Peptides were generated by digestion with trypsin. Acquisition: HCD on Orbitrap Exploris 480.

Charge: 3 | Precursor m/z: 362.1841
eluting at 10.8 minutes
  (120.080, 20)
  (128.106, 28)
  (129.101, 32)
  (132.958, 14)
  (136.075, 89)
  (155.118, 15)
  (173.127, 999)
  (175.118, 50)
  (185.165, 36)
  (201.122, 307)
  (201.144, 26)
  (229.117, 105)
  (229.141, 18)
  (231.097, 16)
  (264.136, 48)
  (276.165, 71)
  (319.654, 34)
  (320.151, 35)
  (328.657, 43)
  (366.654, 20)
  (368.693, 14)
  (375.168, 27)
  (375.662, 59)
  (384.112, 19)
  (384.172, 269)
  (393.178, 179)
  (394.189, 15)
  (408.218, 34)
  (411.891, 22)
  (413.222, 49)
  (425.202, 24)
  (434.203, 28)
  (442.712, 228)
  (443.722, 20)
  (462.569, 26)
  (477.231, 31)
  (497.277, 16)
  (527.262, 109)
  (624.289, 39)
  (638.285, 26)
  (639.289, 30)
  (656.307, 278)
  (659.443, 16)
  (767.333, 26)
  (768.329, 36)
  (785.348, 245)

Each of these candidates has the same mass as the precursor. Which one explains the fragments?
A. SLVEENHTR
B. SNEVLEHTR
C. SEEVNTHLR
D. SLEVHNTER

The answer is A. b and y ions matched in the spectrum: 11 for A, 3 for B, 1 for C and 5 for D.

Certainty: 99%
Fragment annotation: a2 at 173.127; b2 at 201.122; y5 at 656.307; y6-H2O++ at 384.172; y6 at 785.348; y7++ at 442.712; y6++ at 393.178; y4 at 527.262; internal VE at 229.117; y2 at 276.165; y1 at 175.118; y3 at 413.222; y4++ at 264.136; y5++ at 328.657; y6-NH3 at 768.329; y5-H2O++ at 319.654; y7-NH3++ at 434.203; y6-H2O at 767.333